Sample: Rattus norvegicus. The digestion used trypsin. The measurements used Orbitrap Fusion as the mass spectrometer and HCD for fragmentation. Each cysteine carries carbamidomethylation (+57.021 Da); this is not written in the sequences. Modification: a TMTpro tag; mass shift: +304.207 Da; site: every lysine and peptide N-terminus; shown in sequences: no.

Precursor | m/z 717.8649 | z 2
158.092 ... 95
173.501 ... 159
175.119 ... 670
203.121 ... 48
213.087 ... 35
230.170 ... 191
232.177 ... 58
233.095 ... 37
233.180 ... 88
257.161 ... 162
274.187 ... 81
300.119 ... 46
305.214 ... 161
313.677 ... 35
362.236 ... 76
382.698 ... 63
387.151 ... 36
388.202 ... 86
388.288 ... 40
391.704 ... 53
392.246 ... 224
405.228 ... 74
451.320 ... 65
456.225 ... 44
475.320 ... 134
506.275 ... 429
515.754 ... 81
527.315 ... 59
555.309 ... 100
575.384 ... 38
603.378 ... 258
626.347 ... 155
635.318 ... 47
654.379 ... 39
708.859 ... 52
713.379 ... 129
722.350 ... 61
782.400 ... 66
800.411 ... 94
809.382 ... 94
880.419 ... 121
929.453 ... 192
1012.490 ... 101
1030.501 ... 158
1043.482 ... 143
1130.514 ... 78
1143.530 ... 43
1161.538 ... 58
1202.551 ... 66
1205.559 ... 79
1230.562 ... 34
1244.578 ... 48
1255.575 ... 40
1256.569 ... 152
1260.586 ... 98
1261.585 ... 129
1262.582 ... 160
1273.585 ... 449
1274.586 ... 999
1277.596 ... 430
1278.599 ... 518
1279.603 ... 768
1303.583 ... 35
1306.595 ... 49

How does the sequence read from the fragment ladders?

The 2+ precursor ion, m/z 717.8649, has neutral mass 1433.715 Da.

From a start of water plus a proton (19.018), the y ions read from the C-terminal end:
y1 175.119: +156.101 = R
y2 274.187: +99.068 = V
y3 405.228: +131.041 = M
y4 506.275: +101.047 = T
y5 635.318: +129.043 = E
y6 722.350: +87.032 = S
y7 809.382: +87.032 = S
y8 880.419: +71.037 = A
y9 1043.482: +163.063 = Y
From the last y ion to the intact peptide (MH+): 391.24 = S with the terminal +304.21

b ladder, starting at 1.007 for a proton, read from the N-terminus:
b1 392.246: +391.239 = S with the terminal +304.21
b2 555.309: +163.063 = Y
b3 626.347: +71.038 = A
b4 713.379: +87.032 = S
b5 800.411: +87.032 = S
b6 929.453: +129.042 = E
b7 1030.501: +101.048 = T
b8 1161.538: +131.037 = M
Interval from the last b ion to the full peptide (MH+ less H2O): 255.17 = a gap consistent with R + V

Assigned peptide SYASSETMVR, theoretical mass 1433.715 Da.

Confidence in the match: secure, 99%
Annotated peaks: 158.092 -> y1-NH3 | 175.119 -> y1 | 257.161 -> y2-NH3 | 274.187 -> y2 | 305.214 -> whole tag | 388.202 -> y3-NH3 | 392.246 -> b1 | 405.228 -> y3 | 506.275 -> y4 | 527.315 -> a2 | 555.309 -> b2 | 626.347 -> b3 | 635.318 -> y5 | 708.859 -> prec-H2O++ | 713.379 -> b4 | 722.350 -> y6 | 782.400 -> b5-H2O | 800.411 -> b5 | 809.382 -> y7 | 880.419 -> y8 | 929.453 -> b6 | 1012.490 -> b7-H2O | 1030.501 -> b7 | 1043.482 -> y9 | 1143.530 -> b8-H2O | 1161.538 -> b8